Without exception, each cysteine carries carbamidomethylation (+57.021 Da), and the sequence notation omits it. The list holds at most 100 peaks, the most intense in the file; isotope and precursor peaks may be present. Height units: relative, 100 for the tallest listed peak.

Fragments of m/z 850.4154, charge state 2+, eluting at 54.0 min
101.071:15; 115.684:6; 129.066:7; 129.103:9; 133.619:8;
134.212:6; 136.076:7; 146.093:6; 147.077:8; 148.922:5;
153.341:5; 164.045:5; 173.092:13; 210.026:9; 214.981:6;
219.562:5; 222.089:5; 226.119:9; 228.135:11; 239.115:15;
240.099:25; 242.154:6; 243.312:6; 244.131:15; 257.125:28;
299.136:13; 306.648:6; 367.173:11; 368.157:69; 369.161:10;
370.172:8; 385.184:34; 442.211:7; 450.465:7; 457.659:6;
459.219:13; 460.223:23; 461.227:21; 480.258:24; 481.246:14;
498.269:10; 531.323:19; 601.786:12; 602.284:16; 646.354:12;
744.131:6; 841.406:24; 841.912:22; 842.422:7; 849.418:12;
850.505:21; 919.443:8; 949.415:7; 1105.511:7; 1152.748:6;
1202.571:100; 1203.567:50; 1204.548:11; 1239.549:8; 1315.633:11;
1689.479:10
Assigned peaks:
y_12: 1202.571
b_3-NH3: 368.157
y_12 isotope: 1203.567
b_3: 385.184
b_2: 257.125
b_2-NH3: 240.099
prec-H2O^2+: 841.406
b_4-H2O: 480.258
y_9^2+: 460.223
prec-H2O^2+ isotope: 841.912
y_5: 531.323
y_12^2+ isotope: 602.284
a_1: 101.071
int GVS: 244.131
b_2-H2O: 239.115
b_4-NH3: 481.246
y_6: 646.354
y_12^2+: 601.786
y_13: 1315.633
b_3-H2O: 367.173
b_4: 498.269
b_3-NH3 isotope: 369.161
int GVS-H2O: 226.119
y_9: 919.443
y_11: 1105.511
Ranking:
1. QQQLPGESADDLGVSR, 0.90
Formula: C69H114N22O28
Monoisotopic mass: 1698.8173 Da
Precursor error: -0.6 ppm
Share of listed intensity explained: 66%
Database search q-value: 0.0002
Observed mass: 1698.816 Da
Order taken from the database: G6-E7, S8-D10, L12-R16

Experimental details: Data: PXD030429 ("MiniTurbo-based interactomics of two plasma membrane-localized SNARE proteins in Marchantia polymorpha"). The sample under study is from Marchantia polymorpha. Enzyme used for proteolysis: trypsin. The fragmentation method was HCD, and the measurements were made on Q Exactive.